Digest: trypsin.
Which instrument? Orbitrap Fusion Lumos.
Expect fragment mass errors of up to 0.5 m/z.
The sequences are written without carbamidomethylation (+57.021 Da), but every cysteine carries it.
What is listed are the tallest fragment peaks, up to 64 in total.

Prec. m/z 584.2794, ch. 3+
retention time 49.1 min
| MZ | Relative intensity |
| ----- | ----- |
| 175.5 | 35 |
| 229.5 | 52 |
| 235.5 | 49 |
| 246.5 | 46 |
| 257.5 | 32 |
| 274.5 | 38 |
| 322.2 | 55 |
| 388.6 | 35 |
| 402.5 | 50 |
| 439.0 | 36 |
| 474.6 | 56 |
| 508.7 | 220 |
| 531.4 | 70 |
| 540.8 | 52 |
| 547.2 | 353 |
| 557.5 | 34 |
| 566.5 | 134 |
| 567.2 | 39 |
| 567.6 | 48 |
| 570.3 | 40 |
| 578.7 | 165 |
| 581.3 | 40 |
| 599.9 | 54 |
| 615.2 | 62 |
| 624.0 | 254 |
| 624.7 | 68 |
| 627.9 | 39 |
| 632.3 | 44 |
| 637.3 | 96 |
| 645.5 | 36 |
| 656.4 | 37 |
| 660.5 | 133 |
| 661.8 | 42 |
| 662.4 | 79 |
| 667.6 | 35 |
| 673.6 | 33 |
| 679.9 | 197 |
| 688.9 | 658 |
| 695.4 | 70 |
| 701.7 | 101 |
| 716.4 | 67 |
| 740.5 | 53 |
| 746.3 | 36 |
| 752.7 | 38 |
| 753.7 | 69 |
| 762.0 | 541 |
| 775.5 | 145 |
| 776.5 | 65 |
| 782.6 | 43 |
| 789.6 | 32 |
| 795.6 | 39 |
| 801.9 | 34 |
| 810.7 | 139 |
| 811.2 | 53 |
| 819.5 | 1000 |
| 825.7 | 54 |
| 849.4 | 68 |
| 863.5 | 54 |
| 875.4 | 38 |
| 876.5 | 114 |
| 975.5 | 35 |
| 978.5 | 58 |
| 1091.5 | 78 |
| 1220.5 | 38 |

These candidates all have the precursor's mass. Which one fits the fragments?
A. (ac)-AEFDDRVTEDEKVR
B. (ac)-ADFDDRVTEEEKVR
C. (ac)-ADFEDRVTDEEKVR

(ac)-ADFEDRVTDEEKVR, option C.

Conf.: near certain, 99%
Assigned peaks: 402.5 y3, 508.7 y12³⁺, 531.4 y4, 566.5 y9²⁺, 578.7 prec-H2O³⁺, 624.0 y10²⁺, 660.5 y5, 762.0 y12²⁺, 775.5 y6, 810.7 y13-H2O²⁺, 819.5 y13²⁺, 875.4 b7, 876.5 y7, 975.5 y8, 1091.5 b9, 1220.5 b10